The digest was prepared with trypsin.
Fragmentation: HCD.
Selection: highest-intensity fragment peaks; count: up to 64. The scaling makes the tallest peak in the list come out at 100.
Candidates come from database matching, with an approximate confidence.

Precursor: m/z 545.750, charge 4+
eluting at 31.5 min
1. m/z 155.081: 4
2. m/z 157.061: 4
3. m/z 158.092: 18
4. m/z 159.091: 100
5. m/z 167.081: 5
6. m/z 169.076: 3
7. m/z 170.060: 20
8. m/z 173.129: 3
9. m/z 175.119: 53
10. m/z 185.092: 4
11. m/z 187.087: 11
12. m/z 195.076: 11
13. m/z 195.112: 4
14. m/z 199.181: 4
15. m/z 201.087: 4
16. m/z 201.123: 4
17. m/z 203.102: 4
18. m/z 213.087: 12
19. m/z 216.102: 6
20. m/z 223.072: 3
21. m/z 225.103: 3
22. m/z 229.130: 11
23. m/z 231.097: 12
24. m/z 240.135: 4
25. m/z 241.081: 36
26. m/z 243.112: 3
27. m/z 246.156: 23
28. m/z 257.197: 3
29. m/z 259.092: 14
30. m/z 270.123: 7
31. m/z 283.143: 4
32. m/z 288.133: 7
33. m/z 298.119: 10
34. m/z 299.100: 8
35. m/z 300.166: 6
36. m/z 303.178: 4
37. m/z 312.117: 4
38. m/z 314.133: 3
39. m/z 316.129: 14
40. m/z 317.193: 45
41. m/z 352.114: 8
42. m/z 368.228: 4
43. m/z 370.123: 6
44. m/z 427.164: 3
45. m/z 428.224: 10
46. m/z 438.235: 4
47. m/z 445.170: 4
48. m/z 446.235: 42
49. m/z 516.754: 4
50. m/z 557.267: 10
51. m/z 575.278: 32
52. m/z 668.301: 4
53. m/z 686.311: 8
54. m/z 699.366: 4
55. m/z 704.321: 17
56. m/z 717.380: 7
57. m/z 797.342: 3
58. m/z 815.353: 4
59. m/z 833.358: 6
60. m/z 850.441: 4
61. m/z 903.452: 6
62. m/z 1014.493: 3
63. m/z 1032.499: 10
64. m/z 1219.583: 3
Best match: KKETTEWEWEEEEEAAR
How sure: 99%
Other possibilities: n/a
Modified residues: none; Intensity explained: 78%; Backbone bonds with an ion: 11 of 16; Stretches of unproven order: E3-E6, W9-E10
Fragment matches: 158.092 (y1-NH3); 159.091 (immonium W); 175.119 (y1); 185.092 (internal TT-H2O); 201.087 (internal EA); 203.102 (internal TT); 213.087 (internal ET-H2O); 229.130 (y2-NH3); 231.097 (internal ET); 241.081 (internal EE-H2O); 246.156 (y2); 257.197 (b2); 259.092 (internal EE); 288.133 (internal EW-CO); 298.119 (internal EW-H2O); 300.166 (y3-NH3); 316.129 (internal EW); 317.193 (y3); 368.228 (b3-H2O); 427.164 (internal EWE-H2O); 428.224 (y4-H2O); 445.170 (internal EWE); 446.235 (y4); 516.754 (b8++); 557.267 (y5-H2O); 575.278 (y5); 686.311 (y6-H2O); 699.366 (b6-H2O); 704.321 (y6); 717.380 (b6); 815.353 (y7-H2O); 833.358 (y7); 903.452 (b7); 1014.493 (b8-H2O); 1032.499 (b8)